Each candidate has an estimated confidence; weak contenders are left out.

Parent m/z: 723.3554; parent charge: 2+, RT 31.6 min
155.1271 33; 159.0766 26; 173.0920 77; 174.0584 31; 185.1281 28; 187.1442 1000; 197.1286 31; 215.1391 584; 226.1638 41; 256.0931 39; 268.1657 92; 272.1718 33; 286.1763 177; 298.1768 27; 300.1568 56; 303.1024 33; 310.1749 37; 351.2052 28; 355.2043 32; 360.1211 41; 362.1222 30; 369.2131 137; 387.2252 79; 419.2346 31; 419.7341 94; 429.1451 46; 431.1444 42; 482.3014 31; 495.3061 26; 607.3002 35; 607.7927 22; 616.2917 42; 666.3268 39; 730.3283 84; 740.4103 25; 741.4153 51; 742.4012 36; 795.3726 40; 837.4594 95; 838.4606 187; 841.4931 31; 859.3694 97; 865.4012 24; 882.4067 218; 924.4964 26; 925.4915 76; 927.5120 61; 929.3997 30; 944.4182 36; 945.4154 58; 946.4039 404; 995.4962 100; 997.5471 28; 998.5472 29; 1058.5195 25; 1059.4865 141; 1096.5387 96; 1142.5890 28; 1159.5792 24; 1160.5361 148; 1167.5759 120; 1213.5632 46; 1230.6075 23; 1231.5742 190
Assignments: y1 +K(+8) = 155.1271 | y2 +A = 226.1638 | y3 +E = 355.2043 | y5 +NM(ox) = 616.2917 | y6 +N = 730.3283 | y7 +E = 859.3694 | y8 +S = 946.4039 | y9 +L = 1059.4865 | y10 +T = 1160.5361 | y11 +A = 1231.5742 | b2 +TL = 215.1391 | b3 +A = 286.1763 | b4 +T = 387.2252 | y6-CH4SO = 666.3268 | y7-CH4SO = 795.3726 | y8-CH4SO = 882.4067 | y10-CH4SO = 1096.5387 | y11-CH4SO = 1167.5759 | y11-H2O = 1213.5632 | b2-H2O = 197.1286 | b3-H2O = 268.1657 | b4-H2O = 369.2131 | b5-H2O = 482.3014 | a2 = 187.1442 | internal-AT = 173.0920 | internal-LA = 185.1281
ID: TLATLSENNM(ox)EAK(+8)
Match confidence: near certain, 99%
Runners-up: -
Chemical formula: C52[13C]6H100N14[15N]2O24S; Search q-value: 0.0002; Protein match: Large ribosomal subunit protein mL46 (MRPL46, Q9H2W6); Location: 191-203; Organism: Homo sapiens; Observed mass: 1444.696 Da; Residues whose order the peaks leave open: T1-L2, N9-M10

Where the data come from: Species sampled: Homo sapiens. Digestion enzyme: trypsin. MS/MS on Q Exactive Plus, fragmentation by HCD.